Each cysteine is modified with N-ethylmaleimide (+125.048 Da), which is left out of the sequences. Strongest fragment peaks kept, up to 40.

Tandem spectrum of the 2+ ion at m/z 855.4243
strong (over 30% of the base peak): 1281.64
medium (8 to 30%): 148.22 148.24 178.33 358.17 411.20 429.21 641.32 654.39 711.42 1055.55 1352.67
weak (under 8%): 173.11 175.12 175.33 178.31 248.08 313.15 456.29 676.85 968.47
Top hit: ATGQAPESQEGPTPLAR
Estimated confidence: probable, 90%
Formula: C71H116N22O27 | Calculated monoisotopic mass: 1708.8380 Da | Share of listed intensity explained: 72% | Order not fixed by the main ion series: A1-Q4, P6-E7, S8-E10, P12-T13, P14-A16
Peak assignments: y1 at 175.12 | b4 at 358.17 | b5-H2O at 411.20 | b5 at 429.21 | y4 at 456.29 | y12^2+ at 641.32 | y6 at 654.39 | y13^2+ at 676.85 | y7 at 711.42 | y10 at 1055.55 | y12 at 1281.64 | y13 at 1352.67

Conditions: Species in the dataset: Yarrowia lipolytica and Rhodotorula toruloides. Sample conditions: strain: IFO0880; material: cells; method: label-free data-dependent acquisition, Orbitrap Fusion Lumos. Protease: trypsin. Fragmentation type: HCD.